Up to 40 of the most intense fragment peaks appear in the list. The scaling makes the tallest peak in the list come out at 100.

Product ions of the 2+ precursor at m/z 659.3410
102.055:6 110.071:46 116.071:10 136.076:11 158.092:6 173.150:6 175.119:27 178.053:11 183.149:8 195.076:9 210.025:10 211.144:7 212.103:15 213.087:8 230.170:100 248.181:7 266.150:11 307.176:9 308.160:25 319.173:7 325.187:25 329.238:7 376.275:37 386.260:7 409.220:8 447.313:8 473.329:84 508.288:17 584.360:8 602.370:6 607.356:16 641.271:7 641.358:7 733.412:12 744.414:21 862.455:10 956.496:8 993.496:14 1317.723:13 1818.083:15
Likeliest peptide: NPLMEMEPK(tmt)
How sure: 0.99
Chemical formula: C54[13C]4H97N12[15N]O17S2
Precursor mass error: +0.2 ppm
Cleavages seen: 7 of 8
Species: Homo sapiens
Assigned peaks: 102.06 (imm(E)) | 195.08 (b2-NH3) | 212.10 (b2) | 230.17 (tag ion) | 307.18 (b3-H2O) | 308.16 (b3-NH3) | 325.19 (b3) | 376.28 (y1) | 473.33 (y2) | 584.36 (y3-H2O) | 602.37 (y3) | 733.41 (y4) | 862.46 (y5) | 993.50 (y6)

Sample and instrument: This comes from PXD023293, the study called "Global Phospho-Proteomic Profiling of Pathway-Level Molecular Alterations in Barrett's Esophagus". The analysed material came from Homo sapiens. Experimental condition: material: esophageal biopsy; multiplexed: Barrett's esophagus, paired adjacent normal and non-Barrett's control biopsies. The enzyme used for digestion was trypsin. Mass spectrometer used: Q Exactive HF-X. Fragment peaks have been charge-reduced to 1+ wherever their charge could be determined.